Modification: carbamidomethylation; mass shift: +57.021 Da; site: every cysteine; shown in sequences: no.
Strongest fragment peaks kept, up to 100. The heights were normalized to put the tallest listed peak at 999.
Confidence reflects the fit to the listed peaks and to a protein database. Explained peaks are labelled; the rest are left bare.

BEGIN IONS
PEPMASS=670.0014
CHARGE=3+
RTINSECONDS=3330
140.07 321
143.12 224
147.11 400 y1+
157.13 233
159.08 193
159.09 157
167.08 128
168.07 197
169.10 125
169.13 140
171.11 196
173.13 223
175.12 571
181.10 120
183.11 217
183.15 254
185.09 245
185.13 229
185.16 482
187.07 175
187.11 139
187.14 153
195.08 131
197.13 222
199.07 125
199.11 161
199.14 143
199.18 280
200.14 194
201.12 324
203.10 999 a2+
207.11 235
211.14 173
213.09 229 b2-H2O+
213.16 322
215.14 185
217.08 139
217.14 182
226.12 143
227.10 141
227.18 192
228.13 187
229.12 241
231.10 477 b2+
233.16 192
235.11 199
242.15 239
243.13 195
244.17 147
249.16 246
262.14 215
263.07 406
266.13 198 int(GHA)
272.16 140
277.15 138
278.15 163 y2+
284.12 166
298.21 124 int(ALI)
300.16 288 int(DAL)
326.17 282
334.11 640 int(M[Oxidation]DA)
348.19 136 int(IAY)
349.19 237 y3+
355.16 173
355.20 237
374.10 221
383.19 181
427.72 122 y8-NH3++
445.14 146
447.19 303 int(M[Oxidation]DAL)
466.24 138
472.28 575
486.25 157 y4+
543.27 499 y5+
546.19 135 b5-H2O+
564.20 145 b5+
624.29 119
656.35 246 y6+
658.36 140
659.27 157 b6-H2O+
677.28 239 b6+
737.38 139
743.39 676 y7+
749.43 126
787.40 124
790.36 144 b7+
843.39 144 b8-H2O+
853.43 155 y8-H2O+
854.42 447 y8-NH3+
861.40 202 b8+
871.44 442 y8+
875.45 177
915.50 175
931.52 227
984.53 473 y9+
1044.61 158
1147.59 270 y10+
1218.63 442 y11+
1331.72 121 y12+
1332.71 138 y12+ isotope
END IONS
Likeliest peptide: TEM[Oxidation]DALIAYLQSLGHAMK, confident
Theoretical neutral mass: 2006.9805 Da; Precursor mass error: +0.9 ppm; Backbone bonds with an ion: 14 of 17; Order taken from the database: T1-E2, M3-A5

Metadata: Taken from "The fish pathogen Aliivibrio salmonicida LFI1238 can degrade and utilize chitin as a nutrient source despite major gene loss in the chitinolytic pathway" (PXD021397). Taxonomy: Aliivibrio salmonicida LFI1238. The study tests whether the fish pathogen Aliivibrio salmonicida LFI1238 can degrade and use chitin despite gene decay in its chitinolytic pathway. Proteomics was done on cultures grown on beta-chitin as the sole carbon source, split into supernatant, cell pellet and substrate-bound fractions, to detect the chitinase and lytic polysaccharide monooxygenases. The sample: strain: LFI1238; medium: minimal medium with 1% beta-chitin as sole carbon source; time: mid-exponential phase. The peptides result from digestion with trypsin. Instrument and fragmentation method: Q Exactive, HCD.